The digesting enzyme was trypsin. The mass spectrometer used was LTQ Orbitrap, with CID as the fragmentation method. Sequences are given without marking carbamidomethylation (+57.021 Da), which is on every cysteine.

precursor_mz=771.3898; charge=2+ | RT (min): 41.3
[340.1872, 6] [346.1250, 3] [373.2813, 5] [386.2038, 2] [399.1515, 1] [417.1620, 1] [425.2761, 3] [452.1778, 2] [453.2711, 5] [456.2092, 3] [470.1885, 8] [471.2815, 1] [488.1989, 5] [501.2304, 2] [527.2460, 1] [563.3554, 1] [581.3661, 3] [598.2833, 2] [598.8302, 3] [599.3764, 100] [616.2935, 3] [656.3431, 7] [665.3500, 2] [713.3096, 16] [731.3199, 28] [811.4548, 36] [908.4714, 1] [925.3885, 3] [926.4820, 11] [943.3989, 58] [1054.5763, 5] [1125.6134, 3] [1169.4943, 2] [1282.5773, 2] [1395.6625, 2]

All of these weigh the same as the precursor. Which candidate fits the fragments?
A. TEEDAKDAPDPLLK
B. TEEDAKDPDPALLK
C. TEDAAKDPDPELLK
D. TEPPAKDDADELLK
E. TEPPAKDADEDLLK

C (TEDAAKDPDPELLK). Matched ions (b and y): 5 for A, 5 for B, 17 for C, 5 for D and 5 for E.

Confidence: 0.99
What each peak is:
373.2813,y3 +LLK
599.3764,y5 +PE
811.4548,y7 +PD
926.4820,y8 +D
1054.5763,y9 +K
1125.6134,y10 +A
598.8302,y11^2 +A
656.3431,y12^2 +D
346.1250,b3 +TED
417.1620,b4 +A
488.1989,b5 +A
616.2935,b6 +K
731.3199,b7 +D
943.3989,b9 +PD
1169.4943,b11 +PE
1282.5773,b12 +L
1395.6625,b13 +L
581.3661,y5-18
908.4714,y8-18
399.1515,b4-18
470.1885,b5-18
598.2833,b6-18
713.3096,b7-18
925.3885,b9-18
340.1872,int. PEL
386.2038,int. DAAK
453.2711,int. PELL
456.2092,int. KDPD
665.3500,int. PDPELL